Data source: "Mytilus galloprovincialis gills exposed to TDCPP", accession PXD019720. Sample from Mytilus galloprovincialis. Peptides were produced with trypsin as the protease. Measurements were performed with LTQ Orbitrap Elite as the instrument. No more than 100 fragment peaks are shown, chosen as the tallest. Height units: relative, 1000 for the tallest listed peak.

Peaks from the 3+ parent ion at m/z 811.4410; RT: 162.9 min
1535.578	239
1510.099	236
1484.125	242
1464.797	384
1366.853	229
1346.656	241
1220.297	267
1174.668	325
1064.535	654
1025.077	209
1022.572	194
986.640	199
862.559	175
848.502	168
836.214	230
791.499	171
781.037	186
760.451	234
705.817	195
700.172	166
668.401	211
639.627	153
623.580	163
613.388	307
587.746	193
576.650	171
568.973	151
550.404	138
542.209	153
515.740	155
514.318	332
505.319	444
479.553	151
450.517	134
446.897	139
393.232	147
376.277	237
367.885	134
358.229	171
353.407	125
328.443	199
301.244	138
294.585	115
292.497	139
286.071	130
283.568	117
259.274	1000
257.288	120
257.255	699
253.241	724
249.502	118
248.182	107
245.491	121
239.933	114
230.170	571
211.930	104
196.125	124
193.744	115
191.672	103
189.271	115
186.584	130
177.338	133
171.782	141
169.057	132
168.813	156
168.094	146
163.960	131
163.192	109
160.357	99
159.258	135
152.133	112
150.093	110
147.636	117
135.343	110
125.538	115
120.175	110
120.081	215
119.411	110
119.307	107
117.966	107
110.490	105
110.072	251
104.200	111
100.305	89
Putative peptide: (tmt)-QVGVFSC(cam)GPPPMTLQVEK(tmt)
How sure: 0.90
Modifications: a TMT 6/10/11-plex tag on the N-terminus, carbamidomethylation on C7 and a TMT 6/10/11-plex tag on K18; Elemental formula: C103[13C]8H180N24[15N]2O30S2; Mass error: +0.1 ppm; Bond coverage: 8 of 17; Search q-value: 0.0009; Protein: NAD(P)H oxidase (H2O2-forming) (MGAL_10B090349, A0A8B6GX76); Order taken from the database: V2-G3, S6-G8, P11-V16
Marked peaks: 1064.535 [b8] | 230.170 [tag ion] | 505.319 [y2] | 514.318 [b3] | 1174.668 [y8] | 613.388 [b4] | 376.277 [y1] | 760.451 [b5] | 120.081 [Imm-F] | 358.229 [b1]